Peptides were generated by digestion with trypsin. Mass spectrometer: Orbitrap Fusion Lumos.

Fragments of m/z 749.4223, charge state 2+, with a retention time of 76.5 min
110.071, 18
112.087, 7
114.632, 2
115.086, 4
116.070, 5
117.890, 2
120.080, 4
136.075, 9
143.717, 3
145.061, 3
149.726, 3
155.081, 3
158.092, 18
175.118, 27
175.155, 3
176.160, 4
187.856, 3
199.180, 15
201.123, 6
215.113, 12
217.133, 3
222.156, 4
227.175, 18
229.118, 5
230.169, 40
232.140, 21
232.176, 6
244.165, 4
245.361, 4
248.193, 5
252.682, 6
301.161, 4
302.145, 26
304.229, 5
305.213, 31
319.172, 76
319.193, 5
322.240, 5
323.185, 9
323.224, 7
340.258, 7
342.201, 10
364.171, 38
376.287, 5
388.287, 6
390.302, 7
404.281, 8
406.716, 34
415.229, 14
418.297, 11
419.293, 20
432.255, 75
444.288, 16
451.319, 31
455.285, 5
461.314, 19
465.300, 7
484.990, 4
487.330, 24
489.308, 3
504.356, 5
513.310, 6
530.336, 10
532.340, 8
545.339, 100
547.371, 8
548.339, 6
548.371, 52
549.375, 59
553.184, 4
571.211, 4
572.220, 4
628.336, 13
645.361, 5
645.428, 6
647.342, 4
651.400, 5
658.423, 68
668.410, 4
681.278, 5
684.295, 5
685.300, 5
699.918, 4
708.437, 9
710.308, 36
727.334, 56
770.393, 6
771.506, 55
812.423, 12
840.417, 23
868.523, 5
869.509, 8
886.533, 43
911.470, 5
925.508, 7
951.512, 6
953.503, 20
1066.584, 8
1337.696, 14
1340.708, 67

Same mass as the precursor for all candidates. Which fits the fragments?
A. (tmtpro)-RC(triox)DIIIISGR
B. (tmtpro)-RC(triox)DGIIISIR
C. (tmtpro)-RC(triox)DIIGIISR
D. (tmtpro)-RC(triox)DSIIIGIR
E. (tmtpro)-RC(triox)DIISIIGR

A = (tmtpro)-RC(triox)DIIIISGR.

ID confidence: 90%
Peak identities:
112.087,immonium R-NH3
145.061,int SG
158.092,y1-NH3
175.118,y1
199.180,int II-CO
201.123,int IS
215.113,y2-NH3
227.175,int II
229.118,int DI
232.140,y2
301.161,y3-H2O
302.145,y3-NH3
305.213,tag ion
319.172,y3
340.258,int III
342.201,int DII
415.229,y4-NH3
432.255,y4
455.285,int DIII
461.314,b1
545.339,y5
658.423,y6
710.308,b3-NH3
727.334,b3
771.506,y7
812.423,a4
840.417,b4
868.523,y8-H2O
869.509,y8-NH3
886.533,y8
925.508,a5
953.503,b5
1066.584,b6